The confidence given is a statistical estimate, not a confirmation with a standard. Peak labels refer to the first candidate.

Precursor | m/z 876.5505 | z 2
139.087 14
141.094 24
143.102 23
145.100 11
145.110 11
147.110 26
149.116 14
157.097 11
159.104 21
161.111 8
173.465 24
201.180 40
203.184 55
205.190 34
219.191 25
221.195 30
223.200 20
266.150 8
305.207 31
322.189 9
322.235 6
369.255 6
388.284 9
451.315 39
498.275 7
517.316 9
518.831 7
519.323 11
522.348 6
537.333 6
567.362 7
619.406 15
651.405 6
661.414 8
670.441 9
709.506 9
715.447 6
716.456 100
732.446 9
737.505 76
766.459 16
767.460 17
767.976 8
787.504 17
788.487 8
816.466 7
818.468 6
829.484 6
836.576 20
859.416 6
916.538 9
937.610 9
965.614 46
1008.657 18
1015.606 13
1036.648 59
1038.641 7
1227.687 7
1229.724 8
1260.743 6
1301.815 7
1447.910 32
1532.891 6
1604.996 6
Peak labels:
y1: 451.315
y2: 522.348
y3: 619.406
y4: 716.456
y5: 787.504
y6: 916.538
y7: 1015.606
b1: 737.505
b2: 836.576
b3: 965.614
b4: 1036.648
b4(2+): 518.831
b5(2+): 567.362
b7: 1301.815
b7(2+): 651.405
a1: 709.506
a3: 937.610
a4: 1008.657
internal-APP: 266.150
Peptide call: [iTRAQ8plex]-K[iTRAQ8plex]VEAPPAK[iTRAQ8plex]
Match confidence: confident, 99%
Other candidates: none
PTMs: an iTRAQ 8-plex tag on the N-terminus, an iTRAQ 8-plex tag on K1 and an iTRAQ 8-plex tag on K8
Formula: C59[13C]21H138N19[15N]3O20
Mass error: -11.9 ppm
Intensity explained: 42%
Bonds covered: 7 of 7
From protein: Titin (A0A480SN35)
Organism: Sus scrofa
Order not fixed by the main ion series: none

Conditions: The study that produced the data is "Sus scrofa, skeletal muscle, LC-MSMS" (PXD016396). This sample is of Sus scrofa domesticus origin. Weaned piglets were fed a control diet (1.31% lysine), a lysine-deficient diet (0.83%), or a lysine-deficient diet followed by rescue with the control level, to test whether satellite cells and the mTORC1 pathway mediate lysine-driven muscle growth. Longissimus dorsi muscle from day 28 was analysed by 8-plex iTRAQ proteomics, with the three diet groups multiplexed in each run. The sample: run type: fraction series; strain: Duroc x Landrace x Large White crossbred; material: longissimus dorsi skeletal muscle; multiplexed diets: control (1.31% lysine), lysine deficiency (0.83% lysine), lysine rescue, pooled reference; fraction: 12. Enzyme: trypsin. MS instrument: Orbitrap Fusion | fragmentation: HCD.